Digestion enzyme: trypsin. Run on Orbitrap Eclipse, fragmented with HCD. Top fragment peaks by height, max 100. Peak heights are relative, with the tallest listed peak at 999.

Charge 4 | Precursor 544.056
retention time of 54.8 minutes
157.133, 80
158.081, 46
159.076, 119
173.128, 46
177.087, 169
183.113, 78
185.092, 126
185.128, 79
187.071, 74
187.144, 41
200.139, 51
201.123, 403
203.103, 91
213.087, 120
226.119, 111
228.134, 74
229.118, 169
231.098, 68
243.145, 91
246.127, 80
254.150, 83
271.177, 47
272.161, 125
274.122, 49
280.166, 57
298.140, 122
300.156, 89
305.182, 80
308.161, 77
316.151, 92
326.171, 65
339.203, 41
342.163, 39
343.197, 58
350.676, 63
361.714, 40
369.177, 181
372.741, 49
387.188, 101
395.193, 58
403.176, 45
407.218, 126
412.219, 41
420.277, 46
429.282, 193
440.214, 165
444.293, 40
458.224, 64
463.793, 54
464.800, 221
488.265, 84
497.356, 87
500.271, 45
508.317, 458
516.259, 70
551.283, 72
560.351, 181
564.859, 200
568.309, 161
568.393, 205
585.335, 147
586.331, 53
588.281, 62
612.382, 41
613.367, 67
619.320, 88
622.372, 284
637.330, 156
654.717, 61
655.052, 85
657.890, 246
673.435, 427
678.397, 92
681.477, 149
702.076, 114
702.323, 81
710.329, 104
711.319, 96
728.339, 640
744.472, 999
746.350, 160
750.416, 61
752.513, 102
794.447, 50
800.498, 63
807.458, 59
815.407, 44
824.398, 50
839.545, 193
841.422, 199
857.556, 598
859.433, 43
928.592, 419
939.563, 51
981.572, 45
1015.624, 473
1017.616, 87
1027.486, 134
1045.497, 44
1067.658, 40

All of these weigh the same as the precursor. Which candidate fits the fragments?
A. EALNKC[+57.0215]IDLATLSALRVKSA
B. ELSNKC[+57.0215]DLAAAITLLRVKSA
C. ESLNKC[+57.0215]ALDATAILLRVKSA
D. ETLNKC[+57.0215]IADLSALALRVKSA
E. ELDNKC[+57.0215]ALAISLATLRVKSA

D
The b and y ion matches total 6 for A, 5 for B, 4 for C, 21 for D and 4 for E.

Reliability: 0.99
Peaks accounted for: 157.133: int(IA-CO), 159.076: y2-H2O, 173.128: int(LS-CO), 177.087: y2, 183.113: int(LS-H2O), 185.128: int(IA), 187.071: int(AD), 200.139: int(LN-CO), 201.123: int(LS), 203.103: a2, 213.087: b2-H2O, 228.134: int(LN), 229.118: int(DL), 231.098: b2, 243.145: int(NK), 246.127: int(C[+57.0215]I-CO), 254.150: int(LSA-H2O), 272.161: int(LSA), 274.122: int(C[+57.0215]I), 298.140: int(DLS-H2O), 300.156: int(IAD), 305.182: y3, 316.151: int(DLS), 326.171: b3-H2O, 343.197: int(SALA), 372.741: y7^2, 387.188: int(ADLS), 403.176: int(NKC[+57.0215]), 420.277: y8-H2O^2, 429.282: y8^2, 440.214: b4-H2O, 458.224: b4, 464.800: y9^2, 497.356: int(LRVK), 508.317: y10^2, 516.259: int(LNKC[+57.0215]), 560.351: y5, 564.859: y11^2, 568.309: b5-H2O, 613.367: y12-H2O^2, 622.372: y12^2, 657.890: y13^2, 673.435: y6, 728.339: b6-H2O, 744.472: y7, 746.350: b6, 794.447: y15^2, 839.545: y8-H2O, 841.422: b7-H2O, 857.556: y8, 859.433: b7, 928.592: y9, 1015.624: y10, 1027.486: b9-H2O, 1045.497: b9